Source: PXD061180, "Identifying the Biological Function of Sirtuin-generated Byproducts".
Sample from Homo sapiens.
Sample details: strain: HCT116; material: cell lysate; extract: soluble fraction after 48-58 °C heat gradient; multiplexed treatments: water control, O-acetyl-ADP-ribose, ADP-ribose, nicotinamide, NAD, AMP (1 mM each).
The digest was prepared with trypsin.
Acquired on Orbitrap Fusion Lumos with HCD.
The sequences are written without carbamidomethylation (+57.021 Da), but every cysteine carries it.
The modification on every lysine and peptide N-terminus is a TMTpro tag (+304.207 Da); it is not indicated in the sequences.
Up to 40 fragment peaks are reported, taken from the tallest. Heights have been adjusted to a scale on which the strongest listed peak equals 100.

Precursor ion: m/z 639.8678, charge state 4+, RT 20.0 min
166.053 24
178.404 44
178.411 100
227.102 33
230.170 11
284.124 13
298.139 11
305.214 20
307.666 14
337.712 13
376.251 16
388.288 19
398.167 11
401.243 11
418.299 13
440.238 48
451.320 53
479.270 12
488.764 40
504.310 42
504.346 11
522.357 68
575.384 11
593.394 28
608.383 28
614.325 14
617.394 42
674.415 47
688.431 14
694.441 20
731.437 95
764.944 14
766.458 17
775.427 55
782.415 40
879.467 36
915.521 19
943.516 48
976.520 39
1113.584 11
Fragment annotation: 731.437 -> b_5; 522.357 -> y_2; 451.320 -> y_1; 674.415 -> b_4; 504.310 -> b_2; 617.394 -> b_3; 593.394 -> y_3; 305.214 -> whole tag; 694.441 -> y_4; 766.458 -> b_10 2+; 376.251 -> b_1; 764.944 -> y_9 2+; 284.124 -> int GPE; 504.346 -> y_2-H2O; 298.139 -> int PEA; 575.384 -> y_3-H2O
Suggested sequence: AQLGGPEAAKSDETAAK, 99%
Modified residues: only the fixed ones
Calculated mass: 2555.4377 Da
Bond coverage: 11 of 16
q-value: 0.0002
Protein match: Heat shock protein beta-1 (HSPB1, P04792)
Residues: 189-205
Taxon: Homo sapiens
Observed mass: 2555.442 Da
Residues the ladder does not order: P6-A8, A9-K10, S11-E13